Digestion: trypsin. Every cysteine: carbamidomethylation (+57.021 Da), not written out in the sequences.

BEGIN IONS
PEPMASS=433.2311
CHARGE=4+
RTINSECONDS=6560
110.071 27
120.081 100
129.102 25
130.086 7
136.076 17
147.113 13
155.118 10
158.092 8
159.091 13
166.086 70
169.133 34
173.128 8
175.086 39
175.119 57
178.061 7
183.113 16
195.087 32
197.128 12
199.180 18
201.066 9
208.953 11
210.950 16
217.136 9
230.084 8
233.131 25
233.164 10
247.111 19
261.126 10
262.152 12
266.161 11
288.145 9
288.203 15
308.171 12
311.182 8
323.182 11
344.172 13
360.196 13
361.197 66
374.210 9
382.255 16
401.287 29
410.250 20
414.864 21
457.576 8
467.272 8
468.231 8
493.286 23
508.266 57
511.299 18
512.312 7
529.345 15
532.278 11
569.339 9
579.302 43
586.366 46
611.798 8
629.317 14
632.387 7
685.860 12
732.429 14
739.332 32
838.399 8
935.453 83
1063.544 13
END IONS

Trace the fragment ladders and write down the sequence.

Since the precursor at m/z 433.2311 has charge 4+, its neutral mass is 1728.895 Da.

y ions: C-terminus first, starting mass water plus a proton (19.018):
y1 175.119: +156.101 = R
y2 361.197: +186.078 = W
y3 508.266: +147.069 = F
y4 579.302: +71.036 = A
y5 739.332: +160.030 = C(+57.02)
y6 838.399: +99.067 = V
y7 935.453: +97.054 = P
y8 1063.544: +128.091 = K
Going from the last y ion to the whole peptide (MH+): 666.36 = a stretch of undetermined residues

Starting from a proton (1.007), the b series reads from the N-terminus:
b2 247.111: +246.104 = possibly M(+15.99) + V
b3 360.196: +113.085 = L/I

Joining the ladders at b 360.196 and y 1063.544: 307.17 = a stretch of undetermined residues

Sequence with mass gaps: <gap 246.104>L<gap 307.17>KPVCAFWR. Mass does not tell L from I, so L stands for either.

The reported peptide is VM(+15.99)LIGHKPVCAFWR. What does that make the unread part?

The gap of 246.104 is VM(+15.99), calculated 246.104.
The gap of 307.17 is IGH, calculated 307.164.
Peptide mass: 1728.896 Da (calculated).

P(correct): 0.99
Matched peaks:
m/z 175.12: y1
m/z 361.20: y2
m/z 508.27: y3
m/z 579.30: y4
m/z 739.33: y5
m/z 838.40: y6
m/z 935.45: y7
m/z 468.23: y7(2+)
m/z 1063.54: y8
m/z 532.28: y8(2+)
m/z 629.32: y10(2+)
m/z 685.86: y11(2+)
m/z 457.58: y11(3+)
m/z 247.11: b2
m/z 360.20: b3
m/z 158.09: y1-NH3
m/z 344.17: y2-NH3
m/z 183.11: b2-CH4SO
m/z 169.13: int PV-CO
m/z 195.09: int GH
m/z 197.13: int PV
m/z 233.13: int M(+15.99)L-CO
m/z 261.13: int M(+15.99)L
m/z 266.16: int HK
m/z 308.17: int IGH
m/z 323.18: int GHK
m/z 374.21: int M(+15.99)LI
m/z 110.07: imm(H)
m/z 120.08: imm(F)
m/z 159.09: imm(W)